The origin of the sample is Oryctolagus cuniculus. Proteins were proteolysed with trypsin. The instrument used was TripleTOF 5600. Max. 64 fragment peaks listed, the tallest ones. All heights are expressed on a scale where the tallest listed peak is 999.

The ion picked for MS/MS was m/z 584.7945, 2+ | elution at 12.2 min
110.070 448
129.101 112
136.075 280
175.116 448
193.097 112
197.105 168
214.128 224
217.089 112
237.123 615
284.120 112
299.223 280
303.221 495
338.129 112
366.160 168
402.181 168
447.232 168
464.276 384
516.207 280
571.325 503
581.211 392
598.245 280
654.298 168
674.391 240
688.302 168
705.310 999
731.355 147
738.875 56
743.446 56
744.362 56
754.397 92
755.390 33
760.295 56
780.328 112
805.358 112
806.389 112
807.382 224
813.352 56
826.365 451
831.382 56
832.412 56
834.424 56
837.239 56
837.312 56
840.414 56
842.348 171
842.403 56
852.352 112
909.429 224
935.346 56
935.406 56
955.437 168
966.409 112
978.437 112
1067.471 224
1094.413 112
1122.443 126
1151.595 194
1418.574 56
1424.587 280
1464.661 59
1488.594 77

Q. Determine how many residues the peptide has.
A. Length: 9 residues.

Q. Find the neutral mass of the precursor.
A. From (m/z − 1.00728) × 2 we get 1167.574 Da.

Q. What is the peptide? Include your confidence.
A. GRIHPLC(cam)C(cam)R
ID confidence: good, 90%

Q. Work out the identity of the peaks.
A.
  110.070 imm. H
  175.116 y1
  197.105 b2-NH3
  214.128 b2
  299.223 a3
  464.276 b4
  674.391 b6
  688.302 y5-NH3
  705.310 y5
  834.424 b7
  955.437 y7

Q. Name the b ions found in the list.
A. b2, b4, b6 and b7.